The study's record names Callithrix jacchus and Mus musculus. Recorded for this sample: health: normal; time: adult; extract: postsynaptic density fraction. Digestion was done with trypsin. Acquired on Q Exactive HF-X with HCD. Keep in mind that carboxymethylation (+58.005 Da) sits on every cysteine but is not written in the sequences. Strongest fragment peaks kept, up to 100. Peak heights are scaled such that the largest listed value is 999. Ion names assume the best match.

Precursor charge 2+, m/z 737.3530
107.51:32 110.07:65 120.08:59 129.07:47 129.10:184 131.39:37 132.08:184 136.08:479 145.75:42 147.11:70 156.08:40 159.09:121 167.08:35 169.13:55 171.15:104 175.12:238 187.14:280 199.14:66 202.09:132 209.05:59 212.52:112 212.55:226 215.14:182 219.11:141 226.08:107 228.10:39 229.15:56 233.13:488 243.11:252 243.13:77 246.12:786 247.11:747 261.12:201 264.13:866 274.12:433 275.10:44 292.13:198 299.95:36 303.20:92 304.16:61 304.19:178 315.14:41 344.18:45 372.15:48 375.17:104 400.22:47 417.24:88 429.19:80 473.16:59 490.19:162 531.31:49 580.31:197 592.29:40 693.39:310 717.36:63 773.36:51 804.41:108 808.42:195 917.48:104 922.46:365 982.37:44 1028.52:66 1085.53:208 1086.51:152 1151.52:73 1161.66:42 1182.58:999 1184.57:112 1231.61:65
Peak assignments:
ion	m/z
immonium Y	136.08
y1	175.12
LE-CO internal	215.14
YP-CO internal	233.13
LE internal	243.13
YP internal	261.12
a2	264.13
b2-H2O	274.12
b2-NH3	275.10
b2	292.13
y2	304.16
b3-NH3	372.15
PYN internal	375.17
y3-NH3	400.22
y3	417.24
PYND internal	490.19
y4	580.31
y5	693.39
y6	808.42
y7	922.46
y8	1085.53
y9	1182.58
Proposed sequence: QYPYNDLYLER [99%]
Formula: C68H96N16O21
Intensity explained: 52%
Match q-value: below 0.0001
Organism: Callithrix jacchus
Observed mass: 1472.691 Da